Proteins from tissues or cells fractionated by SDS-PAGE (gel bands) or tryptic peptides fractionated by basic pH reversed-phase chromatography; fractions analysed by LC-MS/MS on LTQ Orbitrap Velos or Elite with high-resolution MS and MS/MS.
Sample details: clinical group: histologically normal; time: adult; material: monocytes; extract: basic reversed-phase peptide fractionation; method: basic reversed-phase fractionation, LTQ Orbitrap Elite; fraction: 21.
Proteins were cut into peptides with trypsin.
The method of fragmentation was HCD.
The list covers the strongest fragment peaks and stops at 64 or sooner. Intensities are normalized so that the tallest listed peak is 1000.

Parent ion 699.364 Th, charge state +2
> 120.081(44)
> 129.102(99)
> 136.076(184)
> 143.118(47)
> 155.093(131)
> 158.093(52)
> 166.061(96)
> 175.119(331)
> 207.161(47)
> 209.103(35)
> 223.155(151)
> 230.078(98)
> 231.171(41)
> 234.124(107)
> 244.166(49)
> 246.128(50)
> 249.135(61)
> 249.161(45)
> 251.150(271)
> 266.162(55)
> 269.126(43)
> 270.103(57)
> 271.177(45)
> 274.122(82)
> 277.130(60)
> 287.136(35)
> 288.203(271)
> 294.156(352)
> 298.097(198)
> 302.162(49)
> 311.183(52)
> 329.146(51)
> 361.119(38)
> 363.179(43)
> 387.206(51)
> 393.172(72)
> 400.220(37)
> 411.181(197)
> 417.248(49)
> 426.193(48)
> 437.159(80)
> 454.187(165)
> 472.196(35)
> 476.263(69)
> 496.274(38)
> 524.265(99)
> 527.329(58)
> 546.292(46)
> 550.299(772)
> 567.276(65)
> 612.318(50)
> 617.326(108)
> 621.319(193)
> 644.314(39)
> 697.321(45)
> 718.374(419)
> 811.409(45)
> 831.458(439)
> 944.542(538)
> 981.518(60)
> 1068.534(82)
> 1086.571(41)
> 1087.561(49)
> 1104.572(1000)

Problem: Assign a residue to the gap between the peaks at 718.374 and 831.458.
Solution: Taking the difference yields 113.084, in agreement with leucine or isoleucine (L/I), residue mass 113.084.

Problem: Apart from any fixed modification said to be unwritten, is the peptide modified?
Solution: Yep: carbamylation on the N-terminus and carbamidomethylation on C3.

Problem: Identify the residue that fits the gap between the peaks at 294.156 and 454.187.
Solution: Here the gap is 160.031, a match for cysteine (C) with carbamidomethylation with its residue mass of 160.031.

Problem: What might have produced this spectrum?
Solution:
1) [Carbamyl]-LHC[Carbamidomethyl]LLTAEELR: 0.99

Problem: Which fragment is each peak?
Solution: y9 (1104.572), y8 (944.542), y7 (831.458), y6 (718.374), b2 (294.156), y1 (175.119), y2 (288.203), internal HC[Carbamidomethyl] (298.097), internal HC[Carbamidomethyl]L (411.181), y10^2+ (621.319), b3 (454.187), y5 (617.326), internal HC[Carbamidomethyl]LL (524.265), a1 (129.102), internal C[Carbamidomethyl]L (274.122), b4 (567.276), internal HC[Carbamidomethyl]-CO (270.103), a2 (266.162), y1-NH3 (158.093), internal C[Carbamidomethyl]LL (387.206), internal C[Carbamidomethyl]L-CO (246.128), y3 (417.248), a3 (426.193), y4 (546.292), y2-NH3 (271.177), y9-H2O (1086.571), y3-NH3 (400.220)

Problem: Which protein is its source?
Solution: Endoribonuclease Dicer (DICER1, Q9UPY3), residues 1061 to 1071.

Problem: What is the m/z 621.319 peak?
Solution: Peak at m/z 621.319, assigned y10^2+: the last 10 residues (HCLLTAEELR), charge 2+.

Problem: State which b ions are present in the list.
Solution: b2, b3 and b4.